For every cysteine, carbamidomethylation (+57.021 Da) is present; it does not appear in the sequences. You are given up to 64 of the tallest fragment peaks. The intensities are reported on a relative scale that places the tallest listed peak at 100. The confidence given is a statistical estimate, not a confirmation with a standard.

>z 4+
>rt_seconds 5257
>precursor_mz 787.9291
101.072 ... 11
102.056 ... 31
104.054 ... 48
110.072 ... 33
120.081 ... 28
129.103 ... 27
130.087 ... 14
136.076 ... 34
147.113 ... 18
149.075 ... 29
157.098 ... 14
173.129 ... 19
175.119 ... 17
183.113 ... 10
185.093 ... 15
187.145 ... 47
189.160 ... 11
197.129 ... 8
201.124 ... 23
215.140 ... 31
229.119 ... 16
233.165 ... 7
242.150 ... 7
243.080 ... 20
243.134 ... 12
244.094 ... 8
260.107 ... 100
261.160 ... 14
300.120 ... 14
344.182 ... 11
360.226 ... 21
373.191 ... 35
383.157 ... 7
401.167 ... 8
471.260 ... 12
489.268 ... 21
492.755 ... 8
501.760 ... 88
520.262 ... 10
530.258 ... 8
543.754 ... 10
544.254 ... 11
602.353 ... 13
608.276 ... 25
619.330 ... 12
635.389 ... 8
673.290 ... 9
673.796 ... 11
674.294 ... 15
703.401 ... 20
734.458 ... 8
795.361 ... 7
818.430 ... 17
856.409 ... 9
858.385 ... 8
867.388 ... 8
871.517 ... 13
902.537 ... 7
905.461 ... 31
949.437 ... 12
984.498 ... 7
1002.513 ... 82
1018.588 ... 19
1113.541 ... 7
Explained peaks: 260.107 b(2) | 501.760 y(9) 2+ | 1002.513 y(9) | 104.054 imm. M | 187.145 internal TL-CO | 373.191 b(3) | 905.461 y(8) | 102.056 imm. E | 215.140 internal TL | 120.081 imm. F | 129.103 y(1)-H2O | 360.226 y(3) | 489.268 y(4) | 703.401 y(6) | 243.080 b(2)-NH3 | 147.113 y(1) | 818.430 y(7) | 229.119 internal EV | 185.093 internal PS | 130.087 y(1)-NH3 | 157.098 internal PS-CO | 261.160 internal IF | 300.120 internal PSD | 602.353 y(5) | 243.134 internal LE | 619.330 b(5) | 471.260 y(4)-H2O | 344.182 internal TLE | 101.072 imm. Q | 520.262 b(4) | 492.755 y(9)-H2O 2+ | 244.094 internal EN | 197.129 internal TL-H2O | 401.167 internal PSDT | 1113.541 y(10)-H2O | 242.150 internal QI | 233.165 internal IF-CO | 984.498 y(9)-H2O
Proposed peptides: {"MQIFVK[GG]TLTGKTITLEVEPSDTIENVK": "tentative", "MQIFVKTLTGK[GG]TITLEVEPSDTIENVK": "doubtful"}
Localization is not certain.
Probably mixed in: TVENIFHVSFIIR, charge 2, m/z 787.94; its peaks: 175.119 y(1) | 201.124 b(2) | 635.389 y(5) | 734.458 y(6) | 871.517 y(7) | 1018.588 y(8)

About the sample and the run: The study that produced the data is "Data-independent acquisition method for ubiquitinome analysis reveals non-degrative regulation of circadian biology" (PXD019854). The sample is from Homo sapiens. Lysis in SDC buffer, reduction/alkylation, trypsin/LysC digestion; basic reversed-phase fractionation into 96 fractions concatenated into pools; K-ε-GG antibody diGly enrichment; nanoLC (50 cm C18) on Q Exactive HF-X, DDA Top12 HCD for library. Sample details: strain: U2OS; material: cells; treatment: MG132 (proteasome inhibitor); dose: 10 µM; time: 4 h; medium: DMEM with 10% fetal bovine serum; extract: diGly (K-ε-GG) antibody enrichment; fraction: pool P2. The protein sample was treated with trypsin for digestion. Fragment ions were generated by HCD.